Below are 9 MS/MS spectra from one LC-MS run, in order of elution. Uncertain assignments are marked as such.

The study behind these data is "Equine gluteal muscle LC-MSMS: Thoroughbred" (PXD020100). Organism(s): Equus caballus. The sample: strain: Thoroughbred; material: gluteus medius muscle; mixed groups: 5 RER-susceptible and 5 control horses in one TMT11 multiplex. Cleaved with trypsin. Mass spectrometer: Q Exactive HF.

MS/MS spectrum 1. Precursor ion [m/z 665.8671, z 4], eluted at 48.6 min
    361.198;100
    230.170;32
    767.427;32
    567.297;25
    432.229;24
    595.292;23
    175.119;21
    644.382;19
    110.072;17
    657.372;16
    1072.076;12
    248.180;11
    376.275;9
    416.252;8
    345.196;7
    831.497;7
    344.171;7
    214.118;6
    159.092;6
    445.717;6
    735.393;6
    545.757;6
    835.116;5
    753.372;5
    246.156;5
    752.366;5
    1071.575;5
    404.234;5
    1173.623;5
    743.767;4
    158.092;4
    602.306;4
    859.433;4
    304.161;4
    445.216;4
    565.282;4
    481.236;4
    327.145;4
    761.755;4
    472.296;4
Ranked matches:
* [+229.1629]-K[+229.1629]EDTEK[+229.1629]ERPVEVGDWR, probability 0.60
Precursor neutral mass: 2659.439 Da
Interpreted peaks: y1 +R at 175.12; y2 +W at 361.20; b3 +[+229.1629]-K[+229.1629]ED at 831.50; b3^2 at 416.25; b14^3 at 767.43; y1-17 at 158.09; y2-17 at 344.17; imm W at 159.09; cleaved tag at 230.17

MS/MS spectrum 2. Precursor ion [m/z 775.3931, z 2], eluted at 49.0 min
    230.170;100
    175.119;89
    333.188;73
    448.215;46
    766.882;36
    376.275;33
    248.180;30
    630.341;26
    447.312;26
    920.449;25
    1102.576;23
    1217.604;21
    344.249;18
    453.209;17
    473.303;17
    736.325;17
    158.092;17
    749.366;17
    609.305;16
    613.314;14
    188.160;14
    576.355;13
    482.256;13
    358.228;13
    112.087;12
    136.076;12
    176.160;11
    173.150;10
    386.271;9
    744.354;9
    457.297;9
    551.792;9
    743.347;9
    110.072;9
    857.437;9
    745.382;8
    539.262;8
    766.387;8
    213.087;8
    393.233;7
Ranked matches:
* [+229.1629]-REDMILDDSAR, probability 0.99
Molecular formula: C60[13C]4H109N18[15N]O23S
Error: -3.4 ppm
Intensity explained: 63%
Protein match: Calcium-transporting ATPase (ATP2A1, A0A5F5PZQ9)
Precursor neutral mass: 1548.772 Da
Order not fixed by the main ion series: E2-D3, M4-D7, S9-A10
Interpreted peaks: y1 +R at 175.12; y3 +SA at 333.19; y4 +D at 448.22; y8 at 920.45; b1 +[+229.1629]-R at 386.27; b3 +ED at 630.34; b7 at 1102.58; b7^2 at 551.79; b8 +D at 1217.60; b8^2 at 609.31; y1-17 at 158.09; b3-17 at 613.31; b4-17 at 744.35; b5-17 at 857.44; parent-18^2 at 766.39; parent-17^2 at 766.88; imm R-17 at 112.09; cleaved tag at 230.17

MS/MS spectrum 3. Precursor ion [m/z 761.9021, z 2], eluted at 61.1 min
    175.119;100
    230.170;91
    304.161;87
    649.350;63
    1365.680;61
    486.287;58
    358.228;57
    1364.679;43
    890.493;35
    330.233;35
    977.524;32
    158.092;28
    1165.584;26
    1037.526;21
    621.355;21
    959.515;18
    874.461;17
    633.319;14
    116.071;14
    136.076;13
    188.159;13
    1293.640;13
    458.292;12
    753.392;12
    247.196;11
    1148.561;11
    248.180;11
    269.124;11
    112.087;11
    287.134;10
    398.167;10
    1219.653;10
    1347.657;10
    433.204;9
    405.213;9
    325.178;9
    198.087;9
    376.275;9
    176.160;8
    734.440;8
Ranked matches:
* [+229.1629]-QQYLQSIEER, probability 0.99
Molecular formula: C63[13C]4H108N17[15N]O22
Error: -6.1 ppm
Intensity explained: 77%
Protein match: Succinate dehydrogenase [ubiquinone] iron-sulfur subunit, mitochondrial (SDHB, A0A9L0SBP9)
Precursor neutral mass: 1521.790 Da
Order not fixed by the main ion series: L4-Q5
Interpreted peaks: y1 +R at 175.12; y2 +E at 304.16; y3 +E at 433.20; y5 +SI at 633.32; y7 +LQ at 874.46; y8 +Y at 1037.53; y9 +Q at 1165.58; b1 +[+229.1629]-Q at 358.23; b2 +Q at 486.29; b3 +Y at 649.35; b5 +LQ at 890.49; b6 +S at 977.52; b8 +IE at 1219.65; y1-17 at 158.09; y2-17 at 287.13; y9-17 at 1148.56; b6-18 at 959.52; a1 at 330.23; a2 at 458.29; a3 at 621.36; parent-17^2 at 753.39; int. QYL at 405.21; imm R-17 at 112.09; imm Y at 136.08; cleaved tag at 230.17

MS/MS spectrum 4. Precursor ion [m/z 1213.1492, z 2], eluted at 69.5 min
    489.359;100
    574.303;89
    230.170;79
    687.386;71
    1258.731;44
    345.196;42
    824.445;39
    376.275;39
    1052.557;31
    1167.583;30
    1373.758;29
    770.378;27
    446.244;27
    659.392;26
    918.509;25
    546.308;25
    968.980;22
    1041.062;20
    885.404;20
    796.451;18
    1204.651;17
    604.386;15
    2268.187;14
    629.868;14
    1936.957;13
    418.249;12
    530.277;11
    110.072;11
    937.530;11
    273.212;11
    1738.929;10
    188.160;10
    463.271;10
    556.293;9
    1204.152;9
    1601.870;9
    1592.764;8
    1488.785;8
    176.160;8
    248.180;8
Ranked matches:
* [+229.1629]-DTQLHLDDALRGQEDLK[+229.1629], probability 0.99
Molecular formula: C98[13C]8H175N27[15N]2O35
Error: -7.3 ppm
Intensity explained: 88%
Precursor neutral mass: 2424.284 Da
Order not fixed by the main ion series: A9-R11, G12-E14
Interpreted peaks: y1 +K[+229.1629] at 376.28; y2 +L at 489.36; y3 +D at 604.39; y6 +GQE at 918.51; y9 +ALR at 1258.73; y9^2 at 629.87; y10 +D at 1373.76; y11 +D at 1488.79; y12 +L at 1601.87; y13 +H at 1738.93; y16^2 +TQL at 1041.06; b1 +[+229.1629]-D at 345.20; b2 +T at 446.24; b3 +Q at 574.30; b4 +L at 687.39; b5 +H at 824.45; b6 +L at 937.53; b7 +D at 1052.56; b8 +D at 1167.58; b15 at 1936.96; b15^2 at 968.98; b3-18 at 556.29; a2 at 418.25; a3 at 546.31; a4 at 659.39; a5 at 796.45; parent-18^2 at 1204.15; parent-17^2 at 1204.65; imm H at 110.07; cleaved tag at 230.17

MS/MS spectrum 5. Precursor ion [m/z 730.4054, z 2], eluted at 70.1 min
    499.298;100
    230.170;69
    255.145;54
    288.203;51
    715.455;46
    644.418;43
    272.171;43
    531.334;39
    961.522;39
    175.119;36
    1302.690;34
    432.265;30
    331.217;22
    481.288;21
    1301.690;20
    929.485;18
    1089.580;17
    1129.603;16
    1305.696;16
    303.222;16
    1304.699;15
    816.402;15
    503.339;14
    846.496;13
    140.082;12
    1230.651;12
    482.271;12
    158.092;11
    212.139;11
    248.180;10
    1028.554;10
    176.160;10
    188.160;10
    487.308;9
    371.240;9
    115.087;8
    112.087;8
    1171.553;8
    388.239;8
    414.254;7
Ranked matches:
* [+229.1629]-TTVLAMDQVPR, probability 0.99
Molecular formula: C60[13C]4H111N16[15N]O19S
Error: -7.2 ppm
Intensity explained: 75%
Protein match: NAD(P) transhydrogenase, mitochondrial (NNT, A0A3Q2HMT7)
Precursor neutral mass: 1458.796 Da
Order not fixed by the main ion series: none
Interpreted peaks: y1 +R at 175.12; y2 +P at 272.17; y3 +V at 371.24; y4 +Q at 499.30; y7 +AMD at 816.40; y8 +L at 929.49; y9 +V at 1028.55; y10 +T at 1129.60; b1 +[+229.1629]-T at 331.22; b2 +T at 432.27; b3 +V at 531.33; b4 +L at 644.42; b5 +A at 715.46; b6 +M at 846.50; b7 +D at 961.52; b8 +Q at 1089.58; y1-17 at 158.09; y2-17 at 255.15; y4-18 at 481.29; y4-17 at 482.27; b2-18 at 414.25; a1 at 303.22; a3 at 503.34; imm R-17 at 112.09; cleaved tag at 230.17

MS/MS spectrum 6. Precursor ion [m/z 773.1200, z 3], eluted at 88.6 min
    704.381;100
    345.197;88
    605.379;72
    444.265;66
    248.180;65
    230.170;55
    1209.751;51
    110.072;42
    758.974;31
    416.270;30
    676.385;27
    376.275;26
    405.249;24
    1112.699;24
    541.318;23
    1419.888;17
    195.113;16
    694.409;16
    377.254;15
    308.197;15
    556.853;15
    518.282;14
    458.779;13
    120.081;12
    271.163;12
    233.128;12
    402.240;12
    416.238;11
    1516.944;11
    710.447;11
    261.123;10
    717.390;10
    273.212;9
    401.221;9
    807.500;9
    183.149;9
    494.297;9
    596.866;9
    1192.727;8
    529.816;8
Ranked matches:
* [+229.1629]-DVPYPPPLPPAVEAIRK[+229.1629], probability 0.99
Molecular formula: C104[13C]8H179N23[15N]2O27
Error: -9.9 ppm
Intensity explained: 74%
Precursor neutral mass: 2316.338 Da
Order not fixed by the main ion series: P7-L8, P10-R16
Interpreted peaks: y1 +K[+229.1629] at 376.28; y8 at 1112.70; y8^2 at 556.85; y9 +P at 1209.75; y9^2 at 605.38; y11 +PL at 1419.89; y11^2 at 710.45; y12 +P at 1516.94; y12^2 at 758.97; y13^2 +P at 807.50; b1 +[+229.1629]-D at 345.20; b2 +V at 444.27; b3 +P at 541.32; b4 +Y at 704.38; y9-17 at 1192.73; y9-17^2 at 596.87; a2 at 416.27; a4 at 676.39; int. PP at 195.11; int. PY-28 at 233.13; int. PY at 261.12; int. PPL at 308.20; int. PPPL at 405.25; cleaved tag at 230.17

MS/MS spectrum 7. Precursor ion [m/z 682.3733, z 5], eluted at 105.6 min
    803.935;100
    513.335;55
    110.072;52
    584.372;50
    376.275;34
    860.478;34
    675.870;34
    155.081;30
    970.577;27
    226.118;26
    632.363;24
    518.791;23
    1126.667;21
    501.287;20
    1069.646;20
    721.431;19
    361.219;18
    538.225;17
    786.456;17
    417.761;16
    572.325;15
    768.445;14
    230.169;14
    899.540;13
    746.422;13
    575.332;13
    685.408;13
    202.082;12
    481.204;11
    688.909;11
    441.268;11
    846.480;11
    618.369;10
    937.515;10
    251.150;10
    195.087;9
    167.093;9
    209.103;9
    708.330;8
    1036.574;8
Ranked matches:
* [+229.1629]-VGDALTLAVGHLDDLPGALSNLSDLHAHK[+229.1629], probability 0.99
Molecular formula: C145[13C]8H249N39[15N]2O46
Error: -9.2 ppm
Intensity explained: 93%
Precursor neutral mass: 3406.830 Da
Order not fixed by the main ion series: V1-D3, P16-G17, A18-L19, S20-N21, S23-D24
Interpreted peaks: y1 +K[+229.1629] at 376.28; y2 +H at 513.34; y3 +A at 584.37; y4 +H at 721.43; y4^2 at 361.22; y5^2 +L at 417.76; y7 +SD at 1036.57; y7^2 at 518.79; y8^2 +L at 575.33; y10^2 +SN at 675.87; b3 +[+229.1629]-VGD at 501.29; b4 +A at 572.33; b5 +L at 685.41; b6 +T at 786.46; b7 +L at 899.54; b8 +A at 970.58; b9 +V at 1069.65; b10 +G at 1126.67; b11^2 +H at 632.36; b12^2 +L at 688.91; b13^2 +D at 746.42; b14^2 +D at 803.94; b15^2 +L at 860.48; b17^2 +PG at 937.52; b6-18 at 768.45; int. PG at 155.08; int. GH-28 at 167.09; int. GH at 195.09; int. SN at 202.08; int. HA at 209.10; int. PGA at 226.12; int. HL at 251.15; int. HLDD at 481.20; imm H at 110.07; cleaved tag at 230.17

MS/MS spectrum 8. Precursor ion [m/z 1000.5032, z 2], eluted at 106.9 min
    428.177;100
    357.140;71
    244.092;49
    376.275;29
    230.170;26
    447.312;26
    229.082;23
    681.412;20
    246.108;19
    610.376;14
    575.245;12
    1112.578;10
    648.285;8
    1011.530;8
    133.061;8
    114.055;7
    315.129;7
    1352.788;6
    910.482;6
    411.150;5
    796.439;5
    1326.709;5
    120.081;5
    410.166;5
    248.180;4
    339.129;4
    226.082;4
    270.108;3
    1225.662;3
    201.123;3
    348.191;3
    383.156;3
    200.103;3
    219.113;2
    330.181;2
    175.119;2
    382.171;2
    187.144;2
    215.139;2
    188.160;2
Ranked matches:
* [+42.0106]-ADQAFVTLTTNDAYAK[+229.1629], probability 0.99
Molecular formula: C86[13C]4H139N20[15N]O30
Error: -9.1 ppm
Intensity explained: 88%
Protein match: glycogenin glucosyltransferase (GYG1, A0A9L0SQX5)
Precursor neutral mass: 1998.992 Da
Order not fixed by the main ion series: none
Interpreted peaks: y1 +K[+229.1629] at 376.28; y2 +A at 447.31; y3 +Y at 610.38; y4 +A at 681.41; y5 +D at 796.44; y6 +N at 910.48; y7 +T at 1011.53; y8 +T at 1112.58; y9 +L at 1225.66; y10 +T at 1326.71; b1 +[+42.0106]-A at 114.06; b2 +D at 229.08; b3 +Q at 357.14; b4 +A at 428.18; b5 +F at 575.25; b3-18 at 339.13; b4-18 at 410.17; b4-17 at 411.15; int. TL-28 at 187.14; int. QA at 200.10; int. VT at 201.12; int. TL at 215.14; int. AF at 219.11; int. DQ at 244.09; int. DQA at 315.13; int. FVT-18 at 330.18; int. FVT at 348.19; imm F at 120.08; cleaved tag at 230.17

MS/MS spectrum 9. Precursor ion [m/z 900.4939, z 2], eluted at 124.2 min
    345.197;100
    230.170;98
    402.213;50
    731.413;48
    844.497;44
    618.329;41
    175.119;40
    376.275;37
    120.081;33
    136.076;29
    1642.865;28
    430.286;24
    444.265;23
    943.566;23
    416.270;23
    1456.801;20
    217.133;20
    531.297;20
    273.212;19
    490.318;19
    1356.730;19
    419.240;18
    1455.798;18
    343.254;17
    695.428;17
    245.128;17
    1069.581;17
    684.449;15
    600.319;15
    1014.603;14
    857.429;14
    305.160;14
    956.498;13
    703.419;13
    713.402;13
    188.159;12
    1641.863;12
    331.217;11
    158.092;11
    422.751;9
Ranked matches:
* [+229.1629]-DVSSIIVAFGYPFR, probability 0.99
Molecular formula: C83[13C]4H131N18[15N]O22
Error: -4.9 ppm
Intensity explained: 78%
Protein match: Synaptophysin like 2 (SYPL2, F7BML1)
Precursor neutral mass: 1798.973 Da
Order not fixed by the main ion series: F9-Y11, P12-F13
Interpreted peaks: y1 +R at 175.12; y3 +PF at 419.24; y7 at 857.43; y8 +V at 956.50; y9 +I at 1069.58; y12 +SSI at 1356.73; y13 +V at 1455.80; b1 +[+229.1629]-D at 345.20; b2 +V at 444.27; b3 +S at 531.30; b4 +S at 618.33; b5 +I at 731.41; b6 +I at 844.50; b7 +V at 943.57; b8 +A at 1014.60; y1-17 at 158.09; y2-17 at 305.16; y3-17 at 402.21; b4-18 at 600.32; b5-18 at 713.40; a2 at 416.27; a5 at 703.42; int. PF-28 at 217.13; int. PF at 245.13; imm F at 120.08; imm Y at 136.08; cleaved tag at 230.17; y13+i at 1456.80